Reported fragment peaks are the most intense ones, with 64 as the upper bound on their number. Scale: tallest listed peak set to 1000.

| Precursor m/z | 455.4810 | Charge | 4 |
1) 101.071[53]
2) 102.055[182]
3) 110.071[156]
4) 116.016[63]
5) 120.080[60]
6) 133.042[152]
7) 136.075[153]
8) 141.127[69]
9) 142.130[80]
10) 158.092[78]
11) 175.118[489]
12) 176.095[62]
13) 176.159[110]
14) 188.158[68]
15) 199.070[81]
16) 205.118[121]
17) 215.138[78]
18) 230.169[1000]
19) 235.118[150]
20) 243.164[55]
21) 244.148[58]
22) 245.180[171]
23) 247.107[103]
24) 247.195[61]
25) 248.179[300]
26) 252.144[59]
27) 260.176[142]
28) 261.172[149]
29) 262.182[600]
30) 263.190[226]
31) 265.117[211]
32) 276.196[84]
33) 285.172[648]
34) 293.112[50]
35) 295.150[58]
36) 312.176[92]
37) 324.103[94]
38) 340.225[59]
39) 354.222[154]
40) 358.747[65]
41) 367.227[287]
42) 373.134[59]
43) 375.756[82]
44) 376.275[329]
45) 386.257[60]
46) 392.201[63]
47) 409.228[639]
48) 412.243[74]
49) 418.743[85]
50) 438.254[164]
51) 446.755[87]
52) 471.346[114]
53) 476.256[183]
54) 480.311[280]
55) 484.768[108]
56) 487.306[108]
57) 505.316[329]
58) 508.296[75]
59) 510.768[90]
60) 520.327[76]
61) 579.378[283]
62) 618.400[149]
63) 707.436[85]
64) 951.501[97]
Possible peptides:
- [TMT6plex]-HLVQEDC[Carbamidomethyl]EAVPHR | 99%
PTMs: a TMT 6/10/11-plex tag on the N-terminus and carbamidomethylation on C7
Theoretical neutral mass: 1817.9046 Da
Error: -5.3 ppm
Explained intensity: 44%
Backbone bonds with an ion: 10 of 12
From protein: Protein arginine N-methyltransferase 7 (Prmt7, Q922X9)
Position in protein: 165-177
Taxon: Mus musculus
Annotated peaks: 175.118: y1 +R, 312.176: y2 +H, 409.228: y3 +P, 205.118: y3 2+, 508.296: y4 +V, 367.227: b1 +[TMT6plex]-H, 480.311: b2 +L, 579.378: b3 +V, 707.436: b4 +Q, 354.222: b4 2+, 418.743: b5 2+ +E, 951.501: b6 +D, 476.256: b6 2+, 158.092: y1-NH3, 295.150: y2-NH3, 392.201: y3-NH3, 373.134: int QED, 101.071: immonium Q, 102.055: immonium E, 110.071: immonium H, 133.042: immonium C(cam), 230.169: whole tag

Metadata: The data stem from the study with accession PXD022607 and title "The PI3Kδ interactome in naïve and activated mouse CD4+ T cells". Sampled organism(s): Mus musculus. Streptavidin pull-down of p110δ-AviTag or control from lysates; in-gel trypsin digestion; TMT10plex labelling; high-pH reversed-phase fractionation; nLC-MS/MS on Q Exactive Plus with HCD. Sample details: material: CD4+ T cell blasts; extract: streptavidin affinity purification; mixed: p110δ-AviTag vs control pull-down, unstimulated vs TCR-stimulated. The sample was digested using trypsin. MS/MS on Q Exactive Plus, fragmentation by HCD.